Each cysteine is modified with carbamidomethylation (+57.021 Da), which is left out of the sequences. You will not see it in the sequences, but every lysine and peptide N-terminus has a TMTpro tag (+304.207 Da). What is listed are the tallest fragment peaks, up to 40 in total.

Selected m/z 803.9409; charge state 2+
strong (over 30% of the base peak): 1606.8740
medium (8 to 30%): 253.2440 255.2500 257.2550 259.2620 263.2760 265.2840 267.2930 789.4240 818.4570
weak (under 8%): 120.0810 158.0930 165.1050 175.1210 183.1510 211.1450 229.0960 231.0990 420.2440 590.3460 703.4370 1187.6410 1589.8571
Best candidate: DGLIDPIFQER
How sure: 99%
Theoretical neutral mass: 1605.8687 Da
Matched intensity: 59%
Bond coverage: 5 of 10
From protein: Alpha-L-fucosidase (Fuca1, G3HMV7)
Protein positions: 340-350
Protein's organism: Cricetulus griseus
Neutral mass: 1605.867 Da
Labelled peaks: 1606.8740 = prec+, 789.4240 = y6+, 818.4570 = b5+, 120.0810 = immonium F, 175.1210 = y1+, 158.0930 = y1-NH3+, 420.2440 = b1+, 1187.6410 = y10+, 590.3460 = b3+, 703.4370 = b4+

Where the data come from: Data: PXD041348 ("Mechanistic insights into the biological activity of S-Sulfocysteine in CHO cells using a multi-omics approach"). The biological material was derived from Cricetulus griseus. Experimental condition: run type: fraction series; strain: CHO-K1 GS; material: cells; extract: tryptic peptides, high pH reversed-phase fraction; fraction: fraction 2. Digestion protease: trypsin. Note that the instrument was timsTOF Pro.